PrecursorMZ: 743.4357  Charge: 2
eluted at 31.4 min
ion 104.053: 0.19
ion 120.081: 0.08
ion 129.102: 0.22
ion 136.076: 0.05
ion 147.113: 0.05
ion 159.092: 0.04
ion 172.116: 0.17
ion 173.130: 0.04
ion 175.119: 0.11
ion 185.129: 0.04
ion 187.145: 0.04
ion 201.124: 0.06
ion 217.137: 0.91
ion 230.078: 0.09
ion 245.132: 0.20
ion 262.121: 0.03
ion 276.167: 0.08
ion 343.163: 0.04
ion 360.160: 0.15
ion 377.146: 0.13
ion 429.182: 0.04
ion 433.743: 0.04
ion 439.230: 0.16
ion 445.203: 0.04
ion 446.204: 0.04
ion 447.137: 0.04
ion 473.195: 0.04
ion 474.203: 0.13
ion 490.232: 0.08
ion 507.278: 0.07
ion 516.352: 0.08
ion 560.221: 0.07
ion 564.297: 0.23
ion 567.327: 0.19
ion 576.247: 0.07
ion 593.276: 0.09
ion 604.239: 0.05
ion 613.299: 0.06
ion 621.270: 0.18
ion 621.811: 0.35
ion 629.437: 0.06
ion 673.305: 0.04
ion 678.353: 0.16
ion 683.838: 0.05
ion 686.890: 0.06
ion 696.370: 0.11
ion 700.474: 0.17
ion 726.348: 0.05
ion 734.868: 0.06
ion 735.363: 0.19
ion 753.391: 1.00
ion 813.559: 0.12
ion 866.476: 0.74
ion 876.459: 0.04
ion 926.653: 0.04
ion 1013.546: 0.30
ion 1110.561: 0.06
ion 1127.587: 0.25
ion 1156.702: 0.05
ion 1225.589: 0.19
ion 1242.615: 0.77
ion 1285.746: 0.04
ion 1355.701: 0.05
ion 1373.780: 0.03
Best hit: ISEDDLIALGKIAK
Conf.: probable
Mods: none; Elemental formula: C66H116N16O22; Monoisotopic mass: 1484.8450 Da; Mass error: +8.0 ppm; Bond coverage: 9 of 13; Source protein: Radical-activating enzyme (act, Q6LZP4); Position in protein: 237-250; Taxon: Methanococcus maripaludis; Precursor neutral mass: 1484.857 Da
Matched peaks:
y1-H2O: 129.102
y1: 147.113
a2: 173.130
b2: 201.124
y5: 516.352
b5: 560.221
y6: 629.437
b6: 673.305
y13^2: 686.890
y7: 700.474
y8: 813.559
y11: 1156.702
y12: 1285.746

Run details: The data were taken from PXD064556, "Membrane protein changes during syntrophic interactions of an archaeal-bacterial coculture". Species listed for the study: Nitratidesulfovibrio vulgaris str. Hildenborough and Methanococcus maripaludis S2. Sample details: treatment: monoculture; material: whole cells; medium: CCMA medium, anaerobic, 37 °C; time: stationary phase. The protease here was trypsin. For these measurements the instrument was Orbitrap Exploris 480 and fragmentation was done by HCD.